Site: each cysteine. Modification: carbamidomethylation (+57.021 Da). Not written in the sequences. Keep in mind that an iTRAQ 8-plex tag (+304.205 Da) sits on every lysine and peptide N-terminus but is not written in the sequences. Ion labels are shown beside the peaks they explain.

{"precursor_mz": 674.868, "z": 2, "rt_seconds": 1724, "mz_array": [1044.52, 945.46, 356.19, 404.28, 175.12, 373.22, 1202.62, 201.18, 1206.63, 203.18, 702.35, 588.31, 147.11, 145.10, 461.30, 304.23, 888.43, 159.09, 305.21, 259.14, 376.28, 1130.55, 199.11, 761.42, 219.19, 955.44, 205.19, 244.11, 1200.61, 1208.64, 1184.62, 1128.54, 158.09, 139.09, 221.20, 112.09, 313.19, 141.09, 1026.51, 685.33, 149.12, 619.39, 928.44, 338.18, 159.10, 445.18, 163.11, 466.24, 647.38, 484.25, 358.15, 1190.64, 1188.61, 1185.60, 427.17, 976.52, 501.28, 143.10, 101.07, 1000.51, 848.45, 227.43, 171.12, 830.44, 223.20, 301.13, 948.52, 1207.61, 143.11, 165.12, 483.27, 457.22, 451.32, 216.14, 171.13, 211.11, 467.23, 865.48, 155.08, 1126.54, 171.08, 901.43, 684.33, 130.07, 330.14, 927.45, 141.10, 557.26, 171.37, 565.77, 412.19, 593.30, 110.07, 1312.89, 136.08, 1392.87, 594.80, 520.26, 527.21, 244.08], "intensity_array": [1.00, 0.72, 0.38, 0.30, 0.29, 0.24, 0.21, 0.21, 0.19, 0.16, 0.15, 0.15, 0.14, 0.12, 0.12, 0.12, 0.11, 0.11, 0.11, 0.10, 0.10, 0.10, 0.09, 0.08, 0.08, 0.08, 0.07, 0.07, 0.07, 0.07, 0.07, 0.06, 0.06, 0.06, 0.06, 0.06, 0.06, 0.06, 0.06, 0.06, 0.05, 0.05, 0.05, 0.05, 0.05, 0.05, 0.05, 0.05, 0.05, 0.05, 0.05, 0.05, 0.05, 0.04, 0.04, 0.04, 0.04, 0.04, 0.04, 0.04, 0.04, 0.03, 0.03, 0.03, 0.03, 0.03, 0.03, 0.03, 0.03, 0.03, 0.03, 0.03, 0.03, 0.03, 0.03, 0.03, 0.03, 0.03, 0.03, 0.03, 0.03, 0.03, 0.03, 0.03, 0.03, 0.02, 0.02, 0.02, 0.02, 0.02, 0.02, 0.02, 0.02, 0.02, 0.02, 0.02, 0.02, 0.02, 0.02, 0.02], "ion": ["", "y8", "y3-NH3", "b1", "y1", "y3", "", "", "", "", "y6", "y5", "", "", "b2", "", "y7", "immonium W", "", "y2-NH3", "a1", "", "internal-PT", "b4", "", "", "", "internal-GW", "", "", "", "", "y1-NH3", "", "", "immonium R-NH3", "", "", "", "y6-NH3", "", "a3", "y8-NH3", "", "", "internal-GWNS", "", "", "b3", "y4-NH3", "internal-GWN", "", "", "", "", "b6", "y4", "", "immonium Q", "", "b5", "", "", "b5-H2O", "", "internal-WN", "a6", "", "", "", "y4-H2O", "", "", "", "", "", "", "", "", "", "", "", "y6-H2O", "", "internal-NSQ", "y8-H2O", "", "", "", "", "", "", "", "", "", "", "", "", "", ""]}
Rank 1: VGWNSQPTR
Estimated probability: 99%
Modifications: only the fixed ones; Elemental formula: C52[13C]7H93N18[15N]O17; From protein: Isobutyryl-CoA dehydrogenase, mitochondrial (ACAD8, A0A452E8J9); Protein positions: 236-244; Precursor neutral mass: 1347.721 Da; Residues whose order the peaks leave open: P7-T8

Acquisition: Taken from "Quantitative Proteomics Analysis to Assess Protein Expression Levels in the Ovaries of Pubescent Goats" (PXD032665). In terms of species, the sample is from Capra hircus. The sample: strain: Anhui white goat; material: ovary; itraq mix: prepubertal and pubertal ovaries. The proteins underwent trypsin digestion. Data were collected on Q Exactive HF.